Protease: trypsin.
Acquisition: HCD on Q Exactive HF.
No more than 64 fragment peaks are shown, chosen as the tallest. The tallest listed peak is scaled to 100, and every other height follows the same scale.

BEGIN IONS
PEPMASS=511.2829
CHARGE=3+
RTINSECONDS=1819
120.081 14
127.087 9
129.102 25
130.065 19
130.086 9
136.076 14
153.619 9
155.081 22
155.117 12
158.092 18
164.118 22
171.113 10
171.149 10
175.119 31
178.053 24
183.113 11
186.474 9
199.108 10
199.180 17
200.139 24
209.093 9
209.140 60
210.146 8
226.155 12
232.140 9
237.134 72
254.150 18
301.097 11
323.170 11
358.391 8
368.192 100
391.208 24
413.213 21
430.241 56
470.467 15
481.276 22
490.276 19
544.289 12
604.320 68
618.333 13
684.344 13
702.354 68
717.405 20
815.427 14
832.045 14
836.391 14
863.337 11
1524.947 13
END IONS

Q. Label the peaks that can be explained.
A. 175.119 y(1) +R, 232.140 y(2) +G, 430.241 y(4) +PT, 544.289 y(5) +N, 323.170 y(6)++ +T, 702.354 y(7) +G, 237.134 b(2) +HV, 391.208 b(4) +PG, 490.276 b(5) +V, 604.320 b(6) +N, 717.405 b(7) +I, 158.092 y(1)-NH3, 413.213 y(4)-NH3, 684.344 y(7)-H2O, 209.140 a(2), 127.087 int(PG-CO), 155.081 int(PG), 171.113 int(IG), 199.108 int(PT), 254.150 int(VPG), 368.192 int(PGVN), 481.276 int(PGVNI)

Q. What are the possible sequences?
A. HVPGVNIIGTNPTGR [99%]

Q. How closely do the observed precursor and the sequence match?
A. Error +0.1 ppm vs. calculated m/z 511.2828.

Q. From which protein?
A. TonB-dependent receptor (KAM348_12790, A0AAI9KQ05, Aeromonas caviae), residues 77 to 91 (not unique: other genes encoding it, 7).

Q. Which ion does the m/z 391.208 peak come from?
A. The ion observed at m/z 391.208 is b(4). It represents the first 4 residues (HVPG), charge 1+.

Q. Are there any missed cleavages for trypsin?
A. Missed cleavages: none.